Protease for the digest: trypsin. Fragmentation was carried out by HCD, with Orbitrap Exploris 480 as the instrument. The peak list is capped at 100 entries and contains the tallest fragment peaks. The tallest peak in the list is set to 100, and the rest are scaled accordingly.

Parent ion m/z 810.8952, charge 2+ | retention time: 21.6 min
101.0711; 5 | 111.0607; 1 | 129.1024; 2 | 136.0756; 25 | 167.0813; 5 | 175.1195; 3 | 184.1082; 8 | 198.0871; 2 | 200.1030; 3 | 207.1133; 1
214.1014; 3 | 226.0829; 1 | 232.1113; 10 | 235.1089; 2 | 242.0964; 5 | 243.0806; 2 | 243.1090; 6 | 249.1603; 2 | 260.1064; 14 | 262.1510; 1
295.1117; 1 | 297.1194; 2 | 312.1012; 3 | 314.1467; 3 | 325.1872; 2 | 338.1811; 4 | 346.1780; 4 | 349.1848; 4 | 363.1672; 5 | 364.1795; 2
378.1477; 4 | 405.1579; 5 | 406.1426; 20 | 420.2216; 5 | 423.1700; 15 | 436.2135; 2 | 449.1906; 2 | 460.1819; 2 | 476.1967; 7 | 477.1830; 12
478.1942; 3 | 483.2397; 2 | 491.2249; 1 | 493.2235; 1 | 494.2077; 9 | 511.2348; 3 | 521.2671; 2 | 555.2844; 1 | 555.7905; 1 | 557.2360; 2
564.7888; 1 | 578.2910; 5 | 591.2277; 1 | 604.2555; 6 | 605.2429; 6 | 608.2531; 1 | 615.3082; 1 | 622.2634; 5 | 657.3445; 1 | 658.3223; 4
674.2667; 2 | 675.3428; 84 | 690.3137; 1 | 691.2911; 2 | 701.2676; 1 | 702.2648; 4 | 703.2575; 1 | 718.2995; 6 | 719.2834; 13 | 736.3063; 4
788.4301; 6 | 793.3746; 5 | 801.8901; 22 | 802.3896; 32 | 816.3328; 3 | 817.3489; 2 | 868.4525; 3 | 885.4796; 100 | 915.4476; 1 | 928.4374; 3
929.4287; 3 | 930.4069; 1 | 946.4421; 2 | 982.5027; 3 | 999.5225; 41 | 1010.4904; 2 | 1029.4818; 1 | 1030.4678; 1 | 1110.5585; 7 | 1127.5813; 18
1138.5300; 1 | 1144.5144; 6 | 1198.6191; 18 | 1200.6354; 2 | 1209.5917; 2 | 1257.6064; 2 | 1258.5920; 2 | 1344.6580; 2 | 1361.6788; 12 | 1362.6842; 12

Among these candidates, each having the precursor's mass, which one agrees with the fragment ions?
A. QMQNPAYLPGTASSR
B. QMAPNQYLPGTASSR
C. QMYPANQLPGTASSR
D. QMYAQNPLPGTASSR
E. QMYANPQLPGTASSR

It's D: QMYAQNPLPGTASSR. Matched b and y ions stand at 12 for A, 12 for B, 14 for C, 19 for D and 17 for E.

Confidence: 99%
Matched peaks:
101.0711: a1+
136.0756: imm(Y)
175.1195: y1+
200.1030: int AQ
207.1133: int YA-CO
232.1113: a2+
235.1089: int YA
242.0964: b2-H2O+
243.0806: b2-NH3+
243.1090: int QN
260.1064: b2+
262.1510: y2+
295.1117: int MY
314.1467: int AQN
325.1872: int NPL
349.1848: y3+
363.1672: int YAQ
405.1579: b3-H2O+
406.1426: b3-NH3+
420.2216: y4+
423.1700: b3+
476.1967: b4-H2O+
477.1830: b4-NH3+
494.2077: b4+
521.2671: y5+
555.2844: y11-H2O++
555.7905: y11-H2O++ isotope
578.2910: y6+
604.2555: b5-H2O+
605.2429: b5-NH3+
622.2634: b5+
658.3223: y7-NH3+
675.3428: y7+
718.2995: b6-H2O+
719.2834: b6-NH3+
736.3063: b6+
788.4301: y8+
801.8901: p-H2O++
802.3896: p-NH3++
816.3328: b7-NH3+
868.4525: y9-NH3+
885.4796: y9+
928.4374: b8-H2O+
929.4287: b8-NH3+
946.4421: b8+
982.5027: y10-NH3+
999.5225: y10+
1110.5585: y11-NH3+
1127.5813: y11+
1198.6191: y12+
1344.6580: y13-NH3+
1361.6788: y13+
1362.6842: y13+ isotope